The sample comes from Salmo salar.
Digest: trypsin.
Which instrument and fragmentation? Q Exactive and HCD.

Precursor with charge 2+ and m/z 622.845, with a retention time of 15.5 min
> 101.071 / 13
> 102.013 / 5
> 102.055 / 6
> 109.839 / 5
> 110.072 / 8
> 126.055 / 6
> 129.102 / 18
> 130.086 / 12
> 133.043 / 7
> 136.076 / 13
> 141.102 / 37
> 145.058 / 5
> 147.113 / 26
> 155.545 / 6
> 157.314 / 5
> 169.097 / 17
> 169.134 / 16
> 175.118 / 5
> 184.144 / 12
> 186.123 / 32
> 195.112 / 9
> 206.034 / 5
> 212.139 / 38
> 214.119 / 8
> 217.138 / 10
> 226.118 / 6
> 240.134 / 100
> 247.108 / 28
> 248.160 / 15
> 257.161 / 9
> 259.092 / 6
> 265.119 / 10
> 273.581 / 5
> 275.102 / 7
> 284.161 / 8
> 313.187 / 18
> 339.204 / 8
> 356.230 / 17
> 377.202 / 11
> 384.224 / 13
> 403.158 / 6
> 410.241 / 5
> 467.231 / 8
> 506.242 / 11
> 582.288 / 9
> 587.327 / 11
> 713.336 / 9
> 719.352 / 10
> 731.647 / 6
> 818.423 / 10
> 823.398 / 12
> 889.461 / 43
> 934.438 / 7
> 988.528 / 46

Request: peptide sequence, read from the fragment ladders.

In neutral form, the 2+ precursor at m/z 622.845 has a mass of 1243.675 Da.

y series, reading in from the C-terminus, initial value water plus a proton (19.018):
y1 147.113: +128.095 = K
y2 248.160: +101.047 = T
y3 377.202: +129.042 = E
y4 506.242: +129.040 = E
y6 719.352: +213.110 = possibly G + R, or N + V (order not shown)
y7 818.423: +99.071 = V
y8 889.461: +71.038 = A
y9 988.528: +99.067 = V
From the end of the y ladder to the whole peptide (MH+): 256.15 = possibly K + Q (order not shown)

From the N-terminus, the b series, with one proton (1.007) as its origin:
b2 257.161: +256.154 = possibly K + Q (order not shown)
b3 356.230: +99.069 = V

That gives [gap 256.154]VAV[gap 213.110]EETK; these steps do not settle the rest.

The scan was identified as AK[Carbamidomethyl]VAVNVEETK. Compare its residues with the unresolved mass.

The gap of 256.154 is AK[Carbamidomethyl], calculated 256.154.
The gap of 213.110 is NV, calculated 213.111.
Peptide mass: 1243.677 Da (calculated).

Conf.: 85%
Matched peaks:
mz,ion
147.113,y1
248.160,y2
377.202,y3
506.242,y4
719.352,y6
818.423,y7
889.461,y8
988.528,y9
587.327,y10^2
257.161,b2
356.230,b3
129.102,y1-18
130.086,y1-17
240.134,b2-17
339.204,b3-17
410.241,b4-17
186.123,internal VN-28
214.119,internal VN
259.092,internal EE
313.187,internal VNV
384.224,internal VAVN
102.055,imm. E